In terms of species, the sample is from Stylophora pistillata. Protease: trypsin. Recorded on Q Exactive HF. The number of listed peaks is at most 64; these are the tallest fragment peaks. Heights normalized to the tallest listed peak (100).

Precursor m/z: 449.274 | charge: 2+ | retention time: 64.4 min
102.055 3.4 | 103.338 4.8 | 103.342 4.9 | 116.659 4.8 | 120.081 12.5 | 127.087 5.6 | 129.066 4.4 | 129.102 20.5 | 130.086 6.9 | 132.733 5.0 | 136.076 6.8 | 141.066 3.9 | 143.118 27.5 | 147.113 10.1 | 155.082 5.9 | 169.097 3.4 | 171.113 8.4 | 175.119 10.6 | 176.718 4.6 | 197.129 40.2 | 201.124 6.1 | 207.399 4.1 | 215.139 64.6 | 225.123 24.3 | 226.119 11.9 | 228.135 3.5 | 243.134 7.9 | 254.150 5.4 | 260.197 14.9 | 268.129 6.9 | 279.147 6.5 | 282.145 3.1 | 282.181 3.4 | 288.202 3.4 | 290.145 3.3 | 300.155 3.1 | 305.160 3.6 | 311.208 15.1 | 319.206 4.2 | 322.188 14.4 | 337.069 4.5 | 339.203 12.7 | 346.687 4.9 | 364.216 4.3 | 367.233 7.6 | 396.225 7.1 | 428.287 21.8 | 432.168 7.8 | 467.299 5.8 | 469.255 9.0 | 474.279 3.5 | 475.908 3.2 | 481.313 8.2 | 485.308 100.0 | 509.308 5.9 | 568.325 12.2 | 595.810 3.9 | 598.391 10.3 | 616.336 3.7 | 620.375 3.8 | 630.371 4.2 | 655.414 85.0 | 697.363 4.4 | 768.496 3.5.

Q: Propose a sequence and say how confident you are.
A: ELGLGPALK
How sure: near certain, 99%

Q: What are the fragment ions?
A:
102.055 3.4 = a1 | 103.338 4.8 = unknown | 103.342 4.9 = unknown | 116.659 4.8 = unknown | 120.081 12.5 = unknown | 127.087 5.6 = internal GP-CO | 129.066 4.4 = unknown | 129.102 20.5 = y1-H2O | 130.086 6.9 = y1-NH3 | 132.733 5.0 = unknown | 136.076 6.8 = unknown | 141.066 3.9 = unknown | 143.118 27.5 = internal LG-CO | 147.113 10.1 = y1 | 155.082 5.9 = internal GP | 169.097 3.4 = internal PA | 171.113 8.4 = internal LG | 175.119 10.6 = unknown | 176.718 4.6 = unknown | 197.129 40.2 = unknown | 201.124 6.1 = unknown | 207.399 4.1 = unknown | 215.139 64.6 = a2 | 225.123 24.3 = b2-H2O | 226.119 11.9 = internal GPA | 228.135 3.5 = internal GLG | 243.134 7.9 = b2 | 254.150 5.4 = unknown | 260.197 14.9 = y2 | 268.129 6.9 = unknown | 279.147 6.5 = unknown | 282.145 3.1 = b3-H2O | 282.181 3.4 = internal PAL | 288.202 3.4 = unknown | 290.145 3.3 = unknown | 300.155 3.1 = b3 | 305.160 3.6 = unknown | 311.208 15.1 = unknown | 319.206 4.2 = unknown | 322.188 14.4 = unknown | 337.069 4.5 = unknown | 339.203 12.7 = internal LGPA | 346.687 4.9 = unknown | 364.216 4.3 = unknown | 367.233 7.6 = unknown | 396.225 7.1 = unknown | 428.287 21.8 = y4 | 432.168 7.8 = unknown | 467.299 5.8 = unknown | 469.255 9.0 = unknown | 474.279 3.5 = unknown | 475.908 3.2 = unknown | 481.313 8.2 = unknown | 485.308 100.0 = y5 | 509.308 5.9 = unknown | 568.325 12.2 = unknown | 595.810 3.9 = unknown | 598.391 10.3 = y6 | 616.336 3.7 = unknown | 620.375 3.8 = unknown | 630.371 4.2 = unknown | 655.414 85.0 = y7 | 697.363 4.4 = unknown | 768.496 3.5 = y8.

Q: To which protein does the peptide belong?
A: Deleted in malignant brain tumors 1 protein (Dmbt1, A0A2B4T149), residues 379 to 387.

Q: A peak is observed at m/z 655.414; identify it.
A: Peak m/z 655.414 -> y7: the last 7 residues (GLGPALK), charge 1+.

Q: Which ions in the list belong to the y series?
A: y1, y2, y4, y5, y6, y7 and y8.

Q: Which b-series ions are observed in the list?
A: b2 and b3.